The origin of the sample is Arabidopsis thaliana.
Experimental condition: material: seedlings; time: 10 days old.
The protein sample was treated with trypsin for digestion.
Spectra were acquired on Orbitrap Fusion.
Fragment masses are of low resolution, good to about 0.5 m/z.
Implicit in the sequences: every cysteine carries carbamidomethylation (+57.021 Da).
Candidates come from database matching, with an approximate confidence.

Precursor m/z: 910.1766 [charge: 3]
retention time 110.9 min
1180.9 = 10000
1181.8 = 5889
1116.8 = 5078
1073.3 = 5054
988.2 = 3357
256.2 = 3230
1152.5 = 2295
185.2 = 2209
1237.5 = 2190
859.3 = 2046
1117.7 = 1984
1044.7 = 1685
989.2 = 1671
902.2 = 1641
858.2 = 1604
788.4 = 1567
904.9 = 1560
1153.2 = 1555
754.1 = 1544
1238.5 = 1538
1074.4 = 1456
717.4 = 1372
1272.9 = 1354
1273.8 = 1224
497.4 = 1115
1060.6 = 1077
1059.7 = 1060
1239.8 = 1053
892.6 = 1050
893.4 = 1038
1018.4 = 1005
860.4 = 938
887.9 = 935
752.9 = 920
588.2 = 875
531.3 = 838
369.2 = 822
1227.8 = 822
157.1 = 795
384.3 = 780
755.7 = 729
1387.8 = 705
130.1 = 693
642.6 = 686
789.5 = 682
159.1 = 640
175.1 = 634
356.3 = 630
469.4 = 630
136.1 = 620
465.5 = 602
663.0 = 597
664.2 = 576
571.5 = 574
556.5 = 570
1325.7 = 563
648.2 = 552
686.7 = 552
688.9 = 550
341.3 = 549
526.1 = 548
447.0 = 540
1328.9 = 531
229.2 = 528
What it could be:
1. ALALGASGIFIGRPVVFSLAAEGEAGVR - 99%
Modified residues: none
Formula: C124H202N34O35
Monoisotopic mass: 2727.5072 Da
Error: +0.3 ppm
Cleavages seen: 17 of 27
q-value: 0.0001
Stretches of unproven order: A1-L2, F10-I11, G12-R13, V15-F17, S18-L19, E22-G23, E24-V27
Peak identities:
1180.9 = 10000 = y24^2+
1181.8 = 5889 = ?
1116.8 = 5078 = y22^2+
1073.3 = 5054 = y21^2+
988.2 = 3357 = y19^2+
256.2 = 3230 = b3
1152.5 = 2295 = y23^2+
185.2 = 2209 = b2
1237.5 = 2190 = y25^2+
859.3 = 2046 = y9
1117.7 = 1984 = ?
1044.7 = 1685 = y20^2+
989.2 = 1671 = ?
902.2 = 1641 = ?
858.2 = 1604 = y17^2+
788.4 = 1567 = y8
904.9 = 1560 = ?
1153.2 = 1555 = ?
754.1 = 1544 = ?
1238.5 = 1538 = ?
1074.4 = 1456 = ?
717.4 = 1372 = y7
1272.9 = 1354 = y26^2+
1273.8 = 1224 = ?
497.4 = 1115 = b6
1060.6 = 1077 = ?
1059.7 = 1060 = y11
1239.8 = 1053 = ?
892.6 = 1050 = ?
893.4 = 1038 = ?
1018.4 = 1005 = ?
860.4 = 938 = y9 isotope
887.9 = 935 = ?
752.9 = 920 = b16-H2O^2+
588.2 = 875 = ?
531.3 = 838 = y5
369.2 = 822 = b4
1227.8 = 822 = b13
157.1 = 795 = ?
384.3 = 780 = y4-H2O
755.7 = 729 = ?
1387.8 = 705 = y14-NH3
130.1 = 693 = ?
642.6 = 686 = ?
789.5 = 682 = y8 isotope
159.1 = 640 = ?
175.1 = 634 = y1
356.3 = 630 = ?
469.4 = 630 = a6
136.1 = 620 = ?
465.5 = 602 = ?
663.0 = 597 = b14^2+
664.2 = 576 = ?
571.5 = 574 = ?
556.5 = 570 = ?
1325.7 = 563 = ?
648.2 = 552 = ?
686.7 = 552 = ?
688.9 = 550 = ?
341.3 = 549 = a4
526.1 = 548 = ?
447.0 = 540 = ?
1328.9 = 531 = ?
229.2 = 528 = ?